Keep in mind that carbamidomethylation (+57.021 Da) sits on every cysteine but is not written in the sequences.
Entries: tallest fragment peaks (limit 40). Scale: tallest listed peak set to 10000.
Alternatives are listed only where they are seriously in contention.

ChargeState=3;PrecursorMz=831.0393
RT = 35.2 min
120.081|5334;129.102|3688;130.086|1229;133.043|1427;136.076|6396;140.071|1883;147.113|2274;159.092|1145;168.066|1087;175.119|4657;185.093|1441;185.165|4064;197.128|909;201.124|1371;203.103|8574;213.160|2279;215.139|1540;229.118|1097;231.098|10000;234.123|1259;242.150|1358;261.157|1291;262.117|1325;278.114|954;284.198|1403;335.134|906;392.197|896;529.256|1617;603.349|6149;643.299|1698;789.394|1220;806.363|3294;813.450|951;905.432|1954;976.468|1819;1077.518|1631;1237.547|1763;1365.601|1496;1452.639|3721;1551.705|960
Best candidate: TELDGYNFVSGACTAVYNHMNK 99%
Theoretical neutral mass: 2490.0944 Da
Precursor mass error: +0.7 ppm
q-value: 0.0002
Neutral mass: 2490.096 Da
Stretches of unproven order: T1-E2, L3-F8, G11-A12
Fragment annotation: 231.098 b2; 203.103 a2; 136.076 immonium Y; 120.081 immonium F; 1452.639 y13; 129.102 y1-H2O; 806.363 y6; 147.113 y1; 905.432 y7; 976.468 y8; 1237.547 y10; 643.299 y5; 1077.518 y9; 529.256 y4; 1365.601 y12; 133.043 immonium C(cam); 201.124 internal LD-CO; 262.117 internal NF; 261.157 y2; 234.123 internal NF-CO; 130.086 y1-NH3; 229.118 internal LD; 1551.705 y14; 278.114 internal YN; 335.134 internal GYN; 392.197 y3

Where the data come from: Digest: trypsin. Spectra from Q Exactive HF, fragmentation method HCD.